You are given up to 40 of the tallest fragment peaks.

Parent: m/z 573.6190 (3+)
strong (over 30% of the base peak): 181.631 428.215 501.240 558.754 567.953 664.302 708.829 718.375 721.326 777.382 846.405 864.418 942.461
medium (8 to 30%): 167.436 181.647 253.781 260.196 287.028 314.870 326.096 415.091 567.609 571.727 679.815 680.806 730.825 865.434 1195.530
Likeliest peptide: SRGEAYISHDGGQTIK
Probability: 99%
Modified residues: none | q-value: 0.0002 | Measured neutral mass: 1717.835 Da | Termini: one end was not made by the enzyme
Peak labels: y2 = 260.196 | y8++ = 428.215 | b5 = 501.240 | b10++ = 558.754 | precursor-H2O+++ = 567.609 | b6 = 664.302 | y7 = 718.375 | b14-H2O++ = 721.326 | b7 = 777.382 | b8-H2O = 846.405 | b8 = 864.418 | y9 = 942.461

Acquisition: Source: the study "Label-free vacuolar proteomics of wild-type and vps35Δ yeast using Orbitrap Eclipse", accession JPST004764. Sample species: Saccharomyces cerevisiae. Experimental condition: strain: BY4741; material: isolated vacuoles; genotype: vps35 deletion; time: stationary phase. Proteins were digested with trypsin. Spectra from Orbitrap Eclipse, fragmentation method HCD.